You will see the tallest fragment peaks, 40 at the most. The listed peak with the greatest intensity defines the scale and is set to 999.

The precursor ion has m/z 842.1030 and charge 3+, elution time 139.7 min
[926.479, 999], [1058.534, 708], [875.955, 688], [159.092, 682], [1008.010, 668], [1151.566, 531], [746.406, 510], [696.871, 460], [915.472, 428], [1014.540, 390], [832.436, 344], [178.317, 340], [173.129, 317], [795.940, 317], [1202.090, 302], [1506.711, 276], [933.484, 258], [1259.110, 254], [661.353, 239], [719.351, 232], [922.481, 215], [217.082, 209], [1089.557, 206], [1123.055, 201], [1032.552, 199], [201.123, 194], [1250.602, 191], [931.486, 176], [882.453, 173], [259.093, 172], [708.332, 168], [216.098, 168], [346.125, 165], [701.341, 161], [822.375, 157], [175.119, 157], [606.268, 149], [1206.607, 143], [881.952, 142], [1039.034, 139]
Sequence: SLFTDVVAEKDLFHCVSFTLPR (probable)
PTMs: none; Calculated monoisotopic mass: 2523.2832 Da; Precursor mass error: +1.6 ppm; Bond coverage: 6 of 21; Precursor neutral mass: 2523.287 Da; Order taken from the database: S1-L2, F3-V6, A8-L12, F13-H14, C15-P21
Fragment ions:
  173.129 a2
  175.119 y1
  201.123 b2
  881.952 y15^2
  882.453 y15^2 M+1
  922.481 y8
  931.486 y16^2
  1206.607 y10

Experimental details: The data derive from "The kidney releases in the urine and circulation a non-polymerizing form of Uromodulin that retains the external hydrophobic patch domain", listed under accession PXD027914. Sample organism: Homo sapiens. Sample details: method: Orbitrap Fusion Lumos, trypsin digest, EThcD. Peptides were generated by digestion with trypsin. Frag. method: HCD.